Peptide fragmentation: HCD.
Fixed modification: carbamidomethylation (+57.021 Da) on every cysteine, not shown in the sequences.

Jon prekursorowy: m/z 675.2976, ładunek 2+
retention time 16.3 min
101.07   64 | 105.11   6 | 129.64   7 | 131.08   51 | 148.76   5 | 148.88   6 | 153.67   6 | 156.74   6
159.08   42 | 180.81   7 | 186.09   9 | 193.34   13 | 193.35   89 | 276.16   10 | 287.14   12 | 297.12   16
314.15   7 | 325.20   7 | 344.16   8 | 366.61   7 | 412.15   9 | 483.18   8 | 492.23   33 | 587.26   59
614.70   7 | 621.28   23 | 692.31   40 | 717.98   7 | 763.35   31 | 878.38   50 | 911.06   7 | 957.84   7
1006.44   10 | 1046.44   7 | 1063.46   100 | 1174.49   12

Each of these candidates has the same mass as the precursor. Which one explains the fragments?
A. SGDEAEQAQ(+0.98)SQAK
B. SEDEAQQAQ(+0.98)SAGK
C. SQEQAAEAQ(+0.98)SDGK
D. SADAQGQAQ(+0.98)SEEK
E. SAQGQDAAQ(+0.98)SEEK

Candidate E. For the b and y ions, the match counts are 0 for A, 0 for B, 0 for C, 5 for D and 11 for E.

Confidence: 99%
Peak assignments: {"y2": 276.16, "y4": 492.23, "y5": 621.28, "y6": 692.31, "y7": 763.35, "y8": 878.38, "y9": 1006.44, "y10": 1063.46, "b2": 159.08, "b3": 287.14, "b4": 344.16, "y10-NH3": 1046.44, "y11-NH3": 1174.49, "y11-H2O 2+": 587.26, "a2": 131.08, "internal QG": 186.09, "internal QGQ": 314.15, "Q immonium": 101.07}